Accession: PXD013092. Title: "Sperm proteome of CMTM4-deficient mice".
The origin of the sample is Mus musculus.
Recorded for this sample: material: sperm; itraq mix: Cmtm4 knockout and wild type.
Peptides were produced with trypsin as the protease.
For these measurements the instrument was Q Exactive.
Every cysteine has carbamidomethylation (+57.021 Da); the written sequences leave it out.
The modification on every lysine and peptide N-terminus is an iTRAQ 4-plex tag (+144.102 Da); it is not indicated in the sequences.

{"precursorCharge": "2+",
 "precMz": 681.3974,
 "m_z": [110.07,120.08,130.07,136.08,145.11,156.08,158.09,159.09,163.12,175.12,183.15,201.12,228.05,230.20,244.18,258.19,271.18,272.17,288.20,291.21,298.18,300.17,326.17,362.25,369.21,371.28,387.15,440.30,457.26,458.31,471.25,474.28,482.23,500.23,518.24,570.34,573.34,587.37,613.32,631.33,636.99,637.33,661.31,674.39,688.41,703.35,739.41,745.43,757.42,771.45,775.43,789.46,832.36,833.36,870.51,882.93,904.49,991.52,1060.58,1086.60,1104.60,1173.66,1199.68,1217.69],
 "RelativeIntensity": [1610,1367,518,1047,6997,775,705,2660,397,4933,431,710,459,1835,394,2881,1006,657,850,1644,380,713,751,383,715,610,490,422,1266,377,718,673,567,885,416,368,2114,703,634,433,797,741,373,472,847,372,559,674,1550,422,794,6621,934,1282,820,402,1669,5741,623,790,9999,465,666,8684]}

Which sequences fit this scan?
1) ILSDTTLWLR | firm, 99%

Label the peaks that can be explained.
145.11 = tag ion, 158.09 = y1-NH3, 159.09 = imm(W), 175.12 = y1, 201.12 = int(LS), 230.20 = a1, 258.19 = b1, 271.18 = y2-NH3, 272.17 = int(LW-CO), 288.20 = y2, 300.17 = int(LW), 371.28 = b2, 440.30 = b3-H2O, 457.26 = y3-NH3, 458.31 = b3, 474.28 = y3, 570.34 = y4-NH3, 573.34 = b4, 587.37 = y4, 674.39 = b5, 688.41 = y5, 757.42 = b6-H2O, 771.45 = y6-H2O, 775.43 = b6, 789.46 = y6, 870.51 = b7-H2O, 904.49 = y7, 991.52 = y8, 1086.60 = y9-H2O, 1104.60 = y9

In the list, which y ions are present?
y1, y2, y3, y4, y5, y6, y7, y8 and y9.